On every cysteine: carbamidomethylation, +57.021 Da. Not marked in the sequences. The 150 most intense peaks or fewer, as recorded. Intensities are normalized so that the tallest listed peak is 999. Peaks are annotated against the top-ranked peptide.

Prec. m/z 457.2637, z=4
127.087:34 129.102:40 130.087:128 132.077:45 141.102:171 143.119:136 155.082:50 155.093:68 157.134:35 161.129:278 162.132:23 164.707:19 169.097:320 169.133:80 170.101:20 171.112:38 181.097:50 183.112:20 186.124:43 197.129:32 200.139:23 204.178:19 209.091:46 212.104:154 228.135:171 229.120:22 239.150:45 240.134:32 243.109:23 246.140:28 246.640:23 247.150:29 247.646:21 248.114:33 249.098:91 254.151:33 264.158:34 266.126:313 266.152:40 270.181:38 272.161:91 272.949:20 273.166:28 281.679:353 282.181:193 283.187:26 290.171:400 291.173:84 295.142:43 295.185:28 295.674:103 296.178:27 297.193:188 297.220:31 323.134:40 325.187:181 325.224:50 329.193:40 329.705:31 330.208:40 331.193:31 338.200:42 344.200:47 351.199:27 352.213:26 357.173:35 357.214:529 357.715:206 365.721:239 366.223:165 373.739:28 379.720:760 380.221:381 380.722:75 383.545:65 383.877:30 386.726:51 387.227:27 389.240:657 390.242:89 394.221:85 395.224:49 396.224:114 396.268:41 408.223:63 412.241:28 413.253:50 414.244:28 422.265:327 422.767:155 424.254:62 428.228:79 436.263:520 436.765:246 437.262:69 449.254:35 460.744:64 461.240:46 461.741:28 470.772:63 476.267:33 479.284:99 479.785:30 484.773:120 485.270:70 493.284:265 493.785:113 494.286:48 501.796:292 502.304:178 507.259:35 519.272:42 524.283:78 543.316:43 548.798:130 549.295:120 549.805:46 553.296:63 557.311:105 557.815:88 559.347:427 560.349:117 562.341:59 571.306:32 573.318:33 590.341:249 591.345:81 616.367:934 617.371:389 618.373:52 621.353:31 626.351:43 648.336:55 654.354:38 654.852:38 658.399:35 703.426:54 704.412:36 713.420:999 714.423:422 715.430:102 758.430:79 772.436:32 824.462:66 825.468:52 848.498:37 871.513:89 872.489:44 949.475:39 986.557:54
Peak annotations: 127.09 = internal PG-28, 129.10 = y1-18, 130.09 = y1-17, 132.08 = b3^3, 141.10 = internal PA-28, 143.12 = internal GI-28, 155.08 = internal PG, 169.10 = internal PA, 169.13 = internal PV-28, 170.10 = internal PA M+1, 171.11 = internal GI, 197.13 = internal PV, 200.14 = internal LN-28, 212.10 = internal PGG, 228.14 = internal LN, 243.11 = internal NQ, 246.14 = b4^2, 248.11 = b2-18, 249.10 = b2-17, 266.13 = b2, 270.18 = internal GIV, 272.16 = y2-18, 273.17 = y2-18 M+1, 282.18 = internal PAL, 283.19 = internal PAL M+1, 290.17 = y2, 291.17 = y2 M+1, 295.67 = b5^2, 296.18 = b5^2 M+1, 325.19 = internal PGGI, 325.22 = internal KPV, 329.19 = b9^3, 344.20 = b6^2, 357.21 = y7^2, 357.72 = y7^2 M+1, 379.72 = b7^2, 380.22 = b7^2 M+1, 380.72 = b7^2 M+2, 389.24 = y3, 390.24 = y3 M+1, 394.22 = b3, 395.22 = b3 M+1, 396.22 = internal PALN, 412.24 = y8-18^2, 424.25 = internal PGGIV, 436.26 = b8^2, 436.77 = b8^2 M+1, 437.26 = b8^2 M+2, 484.77 = b9-17^2, 485.27 = b9-17^2 M+1, 493.28 = b9^2, 493.79 = b9^2 M+1, 494.29 = b9^2 M+2, 524.28 = internal PALNQ, 548.80 = b10-17^2, 549.30 = b10-17^2 M+1, 557.31 = b10^2, 557.82 = b10^2 M+1, 559.35 = y5, 560.35 = y5 M+1, 573.32 = b5-17, 590.34 = b5, 591.35 = b5 M+1, 616.37 = y6, 617.37 = y6 M+1, 618.37 = y6 M+2, 654.35 = b13-17^2, 654.85 = b13-17^2 M+1, 713.42 = y7, 714.42 = y7 M+1, 715.43 = y7 M+2, 758.43 = b7, 824.46 = y8-17, 825.47 = y8-17 M+1, 871.51 = b8
Call: HQKPVPALNQPGGIVE[Methyl]K
Posterior probability: 80%
Alternative assignments: HQKPVPALNQPGGIVEK[Methyl] (5%)
The fragments leave the site open.
Neutral mass: 1825.026 Da

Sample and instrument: Digestion of the proteins employed trypsin. The instrument in this experiment was Q Exactive; ions were fragmented by HCD.